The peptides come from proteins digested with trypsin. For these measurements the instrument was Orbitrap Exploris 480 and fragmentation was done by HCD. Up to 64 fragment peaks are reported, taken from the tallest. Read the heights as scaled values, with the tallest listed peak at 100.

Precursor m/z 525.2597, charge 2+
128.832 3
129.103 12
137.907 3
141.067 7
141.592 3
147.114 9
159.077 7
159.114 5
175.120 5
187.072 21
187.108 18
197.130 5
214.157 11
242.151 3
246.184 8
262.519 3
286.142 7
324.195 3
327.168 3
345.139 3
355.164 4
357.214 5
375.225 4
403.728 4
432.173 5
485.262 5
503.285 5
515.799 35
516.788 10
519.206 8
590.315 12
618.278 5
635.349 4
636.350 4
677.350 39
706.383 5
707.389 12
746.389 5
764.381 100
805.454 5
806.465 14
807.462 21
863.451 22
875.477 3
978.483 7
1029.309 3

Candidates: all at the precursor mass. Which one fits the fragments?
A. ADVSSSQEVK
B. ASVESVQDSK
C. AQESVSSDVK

A fits best.

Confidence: near certain, 99%
Ions assigned:
147.114,y1
246.184,y2
375.225,y3
503.285,y4
590.315,y5
677.350,y6
764.381,y7
863.451,y8
978.483,y9
187.072,b2
286.142,b3
129.103,y1-H2O
357.214,y3-H2O
355.164,b4-H2O
159.077,a2
159.114,int(VS-CO)
187.108,int(VS)
345.139,int(SQE)
432.173,int(SSQE)